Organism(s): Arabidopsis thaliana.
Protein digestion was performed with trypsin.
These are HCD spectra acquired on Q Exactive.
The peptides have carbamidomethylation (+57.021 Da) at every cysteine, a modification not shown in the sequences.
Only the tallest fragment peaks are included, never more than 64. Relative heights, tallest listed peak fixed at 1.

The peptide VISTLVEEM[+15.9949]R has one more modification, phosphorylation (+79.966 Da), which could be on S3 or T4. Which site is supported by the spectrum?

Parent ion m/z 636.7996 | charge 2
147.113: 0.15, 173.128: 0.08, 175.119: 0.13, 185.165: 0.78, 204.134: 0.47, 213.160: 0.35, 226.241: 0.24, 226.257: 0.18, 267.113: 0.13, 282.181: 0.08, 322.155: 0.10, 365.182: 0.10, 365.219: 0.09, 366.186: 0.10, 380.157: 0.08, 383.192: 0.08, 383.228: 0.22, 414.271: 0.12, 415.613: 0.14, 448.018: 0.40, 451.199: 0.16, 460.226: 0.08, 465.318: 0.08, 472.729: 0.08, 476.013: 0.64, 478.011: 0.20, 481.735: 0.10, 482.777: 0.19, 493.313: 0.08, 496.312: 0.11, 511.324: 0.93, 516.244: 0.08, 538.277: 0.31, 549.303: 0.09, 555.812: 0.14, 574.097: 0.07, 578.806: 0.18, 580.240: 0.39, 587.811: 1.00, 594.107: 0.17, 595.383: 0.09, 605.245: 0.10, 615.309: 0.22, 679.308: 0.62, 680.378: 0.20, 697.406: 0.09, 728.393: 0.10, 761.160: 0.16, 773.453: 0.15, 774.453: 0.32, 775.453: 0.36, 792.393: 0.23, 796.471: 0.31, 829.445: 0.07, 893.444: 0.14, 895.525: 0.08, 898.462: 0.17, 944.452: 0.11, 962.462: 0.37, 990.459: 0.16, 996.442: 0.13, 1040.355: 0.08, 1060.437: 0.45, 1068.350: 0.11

The site is S3, and the peptide is written VIS[+79.9663]TLVEEM[+15.9949]R. The site that agrees with b3 at 380.157 and y7 at 893.444 is S3 and not T4.

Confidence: high, 99%
Marked peaks: precursor-H3PO4++ at 587.811 | a2 at 185.165 | y5 at 679.308 | y8 at 1060.437 | y4 at 580.240 | y8-H3PO4 at 962.462 | b2 at 213.160 | y9-H3PO4++ at 538.277 | y6 at 792.393 | y5-CH4SO at 615.309 | b4-H3PO4 at 383.228 | y3 at 451.199 | y7 at 893.444 | y1 at 175.119 | y8-CH4SO at 996.442 | b5-H3PO4 at 496.312 | y8-H3PO4++ at 481.735 | y2 at 322.155 | y6-CH4SO at 728.393 | b6-H3PO4 at 595.383 | y4-CH4SO at 516.244 | b3-H3PO4 at 282.181 | b3 at 380.157 | y7-CH4SO at 829.445